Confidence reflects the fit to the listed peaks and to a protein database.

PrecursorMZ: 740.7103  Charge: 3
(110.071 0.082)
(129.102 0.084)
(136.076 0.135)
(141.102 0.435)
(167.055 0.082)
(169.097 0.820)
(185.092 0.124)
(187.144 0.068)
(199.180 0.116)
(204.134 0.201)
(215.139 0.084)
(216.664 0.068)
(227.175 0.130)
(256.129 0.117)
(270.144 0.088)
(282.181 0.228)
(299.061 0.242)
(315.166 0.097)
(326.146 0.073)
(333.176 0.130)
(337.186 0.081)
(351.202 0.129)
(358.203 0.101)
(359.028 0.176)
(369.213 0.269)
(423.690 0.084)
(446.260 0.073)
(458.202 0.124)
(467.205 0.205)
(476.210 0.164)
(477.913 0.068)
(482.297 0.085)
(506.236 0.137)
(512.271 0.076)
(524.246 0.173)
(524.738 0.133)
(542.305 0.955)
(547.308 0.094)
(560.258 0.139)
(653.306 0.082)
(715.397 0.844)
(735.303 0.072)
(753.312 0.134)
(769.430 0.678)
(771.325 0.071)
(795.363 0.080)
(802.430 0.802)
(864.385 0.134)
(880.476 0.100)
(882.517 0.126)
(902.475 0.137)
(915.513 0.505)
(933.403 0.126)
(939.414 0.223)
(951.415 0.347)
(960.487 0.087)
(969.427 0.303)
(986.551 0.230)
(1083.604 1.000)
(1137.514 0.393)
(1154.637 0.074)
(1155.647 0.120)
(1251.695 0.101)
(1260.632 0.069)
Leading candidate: TPHSTPSSSSPAPALSPATIEGK
Reliability: 0.99
Other contenders: -
Mods: none; Elemental formula: C95H154N26O35; Precursor mass error: +0.9 ppm; Matched intensity: 73%; Protein: Thioredoxin-like fold (A0A0F7STX0)
Labelled peaks:
mz,ion
110.071,imm. H
129.102,y1-H2O
141.102,int PA-CO
169.097,int PA
185.092,int PS
187.144,int TI-CO
204.134,y2
215.139,int TI
256.129,int SPA
270.144,int PAT
282.181,int PAL
315.166,y3-H2O
326.146,int HST
333.176,y3
337.186,int PAPA
358.203,y7²⁺
369.213,int PALS
446.260,y4
476.210,b10-H2O²⁺
506.236,b5-H2O
512.271,int PATIE
524.246,b5
524.738,b11-H2O²⁺
542.305,y11²⁺
547.308,y5
560.258,b12-H2O²⁺
653.306,b14²⁺
715.397,y7
795.363,b8
802.430,y8
864.385,b9-H2O
915.513,y9
951.415,b10-H2O
969.427,b10
986.551,y10
1083.604,y11
1137.514,b12
1154.637,y12
1251.695,y13

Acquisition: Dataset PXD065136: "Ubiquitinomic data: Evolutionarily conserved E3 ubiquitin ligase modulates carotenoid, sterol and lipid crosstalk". Derived from Phaffia rhodozyma. The study asks how the E3 ubiquitin ligase PTR1 regulates carotenoid, sterol and lipid metabolism in the astaxanthin-producing yeast Xanthophyllomyces dendrorhous. Ubiquitinated peptides from wild-type strain CBS 6938 cells were compared with those from a PTR1-disrupted mutant. Experimental condition: strain: CBS 6938; genotype: wild type; material: cells; time: 12 h culture; extract: K-ε-GG ubiquitin remnant peptide enrichment. The protease used was trypsin. Instrument used: Q Exactive HF-X. Fragmentation used: HCD.